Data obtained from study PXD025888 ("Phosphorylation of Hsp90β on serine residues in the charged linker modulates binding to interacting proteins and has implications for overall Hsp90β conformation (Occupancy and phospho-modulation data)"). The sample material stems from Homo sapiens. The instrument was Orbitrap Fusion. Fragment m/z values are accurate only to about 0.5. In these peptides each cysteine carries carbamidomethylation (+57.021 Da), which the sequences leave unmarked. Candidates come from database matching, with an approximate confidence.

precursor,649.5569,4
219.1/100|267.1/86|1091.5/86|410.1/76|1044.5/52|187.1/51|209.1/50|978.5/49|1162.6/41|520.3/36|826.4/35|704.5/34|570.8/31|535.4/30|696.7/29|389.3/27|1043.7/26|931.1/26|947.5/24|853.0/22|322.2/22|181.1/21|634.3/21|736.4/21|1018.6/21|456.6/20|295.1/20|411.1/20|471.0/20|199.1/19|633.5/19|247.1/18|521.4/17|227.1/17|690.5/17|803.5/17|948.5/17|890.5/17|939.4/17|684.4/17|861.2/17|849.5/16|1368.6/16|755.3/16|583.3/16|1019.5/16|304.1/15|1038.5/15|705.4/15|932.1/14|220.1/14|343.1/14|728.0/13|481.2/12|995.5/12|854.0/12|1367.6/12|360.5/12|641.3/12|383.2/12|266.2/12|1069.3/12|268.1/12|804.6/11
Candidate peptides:
  YMDVPENNQHGYEAGSVALHVEK[+8.0142], almost certain
Mods: a heavy SILAC label on K23 | Formula: C106[13C]6H167N29[15N]2O38S | Explained intensity: 41% | Bonds covered: 13 of 22 | Taxon: Homo sapiens | Precursor neutral mass: 2594.198 Da | Residues the ladder does not order: Y1-M2, V4-P5, N7-Q9, G11-E13, A18-L19, V21-K23
Explained peaks:
219.1/100 unknown|267.1/86 a2|1091.5/86 b9|410.1/76 b3|1044.5/52 unknown|187.1/51 unknown|209.1/50 unknown|978.5/49 unknown|1162.6/41 unknown|520.3/36 y4|826.4/35 unknown|704.5/34 y6|570.8/31 unknown|535.4/30 unknown|696.7/29 unknown|389.3/27 unknown|1043.7/26 unknown|931.1/26 y17++|947.5/24 y9|853.0/22 unknown|322.2/22 unknown|181.1/21 unknown|634.3/21 b11-H2O++|736.4/21 unknown|1018.6/21 y10|456.6/20 y13+++|295.1/20 b2|411.1/20 b3 isotope|471.0/20 unknown|199.1/19 unknown|633.5/19 unknown|247.1/18 unknown|521.4/17 unknown|227.1/17 unknown|690.5/17 unknown|803.5/17 y7|948.5/17 y9 isotope|890.5/17 y8|939.4/17 unknown|684.4/17 y13++|861.2/17 unknown|849.5/16 unknown|1368.6/16 unknown|755.3/16 unknown|583.3/16 unknown|1019.5/16 y10 isotope|304.1/15 unknown|1038.5/15 b19++|705.4/15 y6 isotope|932.1/14 unknown|220.1/14 unknown|343.1/14 unknown|728.0/13 unknown|481.2/12 a4|995.5/12 y18++|854.0/12 unknown|1367.6/12 y13|360.5/12 unknown|641.3/12 unknown|383.2/12 y3|266.2/12 y2-H2O|1069.3/12 unknown|268.1/12 unknown|804.6/11 y7 isotope